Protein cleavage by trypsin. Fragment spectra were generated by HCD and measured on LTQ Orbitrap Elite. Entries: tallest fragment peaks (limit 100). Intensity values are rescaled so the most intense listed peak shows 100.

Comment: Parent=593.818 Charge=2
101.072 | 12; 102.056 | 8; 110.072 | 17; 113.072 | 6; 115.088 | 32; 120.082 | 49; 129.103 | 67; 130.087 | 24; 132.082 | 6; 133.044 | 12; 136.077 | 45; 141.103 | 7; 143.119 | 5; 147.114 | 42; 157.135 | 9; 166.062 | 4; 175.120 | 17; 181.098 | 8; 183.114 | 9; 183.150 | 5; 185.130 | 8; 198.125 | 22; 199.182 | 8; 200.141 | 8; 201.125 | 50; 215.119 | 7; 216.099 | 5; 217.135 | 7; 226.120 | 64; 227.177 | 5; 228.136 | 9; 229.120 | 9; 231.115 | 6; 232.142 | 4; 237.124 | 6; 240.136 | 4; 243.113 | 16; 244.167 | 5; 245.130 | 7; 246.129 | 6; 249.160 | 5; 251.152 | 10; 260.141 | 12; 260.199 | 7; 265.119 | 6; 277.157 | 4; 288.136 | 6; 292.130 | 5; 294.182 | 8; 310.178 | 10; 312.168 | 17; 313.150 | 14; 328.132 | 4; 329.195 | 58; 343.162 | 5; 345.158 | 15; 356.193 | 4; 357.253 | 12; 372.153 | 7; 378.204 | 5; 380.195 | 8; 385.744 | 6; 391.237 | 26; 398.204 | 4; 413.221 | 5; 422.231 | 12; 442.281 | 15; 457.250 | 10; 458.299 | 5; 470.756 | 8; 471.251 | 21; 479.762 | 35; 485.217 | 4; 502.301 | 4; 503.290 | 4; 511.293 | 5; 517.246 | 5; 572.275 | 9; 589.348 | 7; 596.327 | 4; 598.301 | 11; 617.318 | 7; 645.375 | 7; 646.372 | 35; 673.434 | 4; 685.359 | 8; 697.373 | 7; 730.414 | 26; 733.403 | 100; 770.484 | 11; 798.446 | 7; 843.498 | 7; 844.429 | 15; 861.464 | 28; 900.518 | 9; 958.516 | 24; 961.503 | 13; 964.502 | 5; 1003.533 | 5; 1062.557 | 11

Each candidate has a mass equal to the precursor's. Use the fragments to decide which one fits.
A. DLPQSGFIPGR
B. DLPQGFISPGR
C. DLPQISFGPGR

Final answer: A, DLPQSGFIPGR.

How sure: 99%
Peak labels:
- 101.07: imm(Q)
- 120.08: imm(F)
- 175.12: y1
- 201.13: a2
- 229.12: b2
- 232.14: y2
- 292.13: internal-SGF
- 312.17: y3-NH3
- 313.15: internal-PQS
- 329.20: y3
- 422.23: y8-H2O 2+
- 442.28: y4
- 470.76: y9-H2O 2+
- 471.25: y9-NH3 2+
- 479.76: y9 2+
- 517.25: internal-PQSGF
- 589.35: y5
- 646.37: y6
- 733.40: y7
- 844.43: y8-NH3
- 861.46: y8
- 958.52: y9